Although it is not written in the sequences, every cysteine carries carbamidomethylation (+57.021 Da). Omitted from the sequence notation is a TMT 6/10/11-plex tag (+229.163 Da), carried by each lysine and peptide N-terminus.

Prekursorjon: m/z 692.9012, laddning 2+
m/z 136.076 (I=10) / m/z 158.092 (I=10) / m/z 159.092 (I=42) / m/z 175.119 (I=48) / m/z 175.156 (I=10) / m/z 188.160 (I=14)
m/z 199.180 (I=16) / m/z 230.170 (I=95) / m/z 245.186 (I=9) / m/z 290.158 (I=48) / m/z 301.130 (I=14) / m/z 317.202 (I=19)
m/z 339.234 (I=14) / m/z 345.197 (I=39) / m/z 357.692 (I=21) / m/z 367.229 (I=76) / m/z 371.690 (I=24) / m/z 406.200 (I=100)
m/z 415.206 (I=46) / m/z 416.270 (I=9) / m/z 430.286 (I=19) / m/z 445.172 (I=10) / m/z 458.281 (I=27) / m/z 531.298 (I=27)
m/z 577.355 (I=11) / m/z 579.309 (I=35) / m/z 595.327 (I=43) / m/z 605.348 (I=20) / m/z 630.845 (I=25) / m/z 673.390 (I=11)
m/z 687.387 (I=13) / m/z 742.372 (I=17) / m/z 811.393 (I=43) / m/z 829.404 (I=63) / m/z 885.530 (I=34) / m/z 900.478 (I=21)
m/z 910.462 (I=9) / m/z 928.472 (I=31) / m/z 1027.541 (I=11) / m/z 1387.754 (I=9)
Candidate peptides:
  HPDYSVVLLL: high, 90%
Modified residues: only the fixed ones
Calculated mass: 1383.7965 Da
Matched intensity: 51%
Cleavages seen: 7 of 9
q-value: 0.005
Species: Homo sapiens
Residues whose order the peaks leave open: P2-D3
Assigned peaks:
m/z 136.076 (I=10) imm. Y / m/z 158.092 (I=10) n/a / m/z 159.092 (I=42) n/a / m/z 175.119 (I=48) n/a / m/z 175.156 (I=10) n/a / m/z 188.160 (I=14) n/a
m/z 199.180 (I=16) n/a / m/z 230.170 (I=95) tag ion / m/z 245.186 (I=9) y2+ / m/z 290.158 (I=48) n/a / m/z 301.130 (I=14) n/a / m/z 317.202 (I=19) n/a
m/z 339.234 (I=14) a1+ / m/z 345.197 (I=39) n/a / m/z 357.692 (I=21) n/a / m/z 367.229 (I=76) b1+ / m/z 371.690 (I=24) n/a / m/z 406.200 (I=100) b5-H2O++
m/z 415.206 (I=46) b5++ / m/z 416.270 (I=9) n/a / m/z 430.286 (I=19) n/a / m/z 445.172 (I=10) n/a / m/z 458.281 (I=27) n/a / m/z 531.298 (I=27) n/a
m/z 577.355 (I=11) n/a / m/z 579.309 (I=35) b3+ / m/z 595.327 (I=43) n/a / m/z 605.348 (I=20) n/a / m/z 630.845 (I=25) n/a / m/z 673.390 (I=11) n/a
m/z 687.387 (I=13) n/a / m/z 742.372 (I=17) b4+ / m/z 811.393 (I=43) b5-H2O+ / m/z 829.404 (I=63) b5+ / m/z 885.530 (I=34) n/a / m/z 900.478 (I=21) a6+
m/z 910.462 (I=9) b6-H2O+ / m/z 928.472 (I=31) b6+ / m/z 1027.541 (I=11) b7+ / m/z 1387.754 (I=9) n/a

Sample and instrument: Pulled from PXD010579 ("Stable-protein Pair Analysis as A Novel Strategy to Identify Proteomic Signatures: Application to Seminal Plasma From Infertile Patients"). The sample analysed here came from Homo sapiens. The sample: material: seminal plasma. The proteins had been digested by trypsin. Fragmentation: HCD; instrument: LTQ Orbitrap Velos.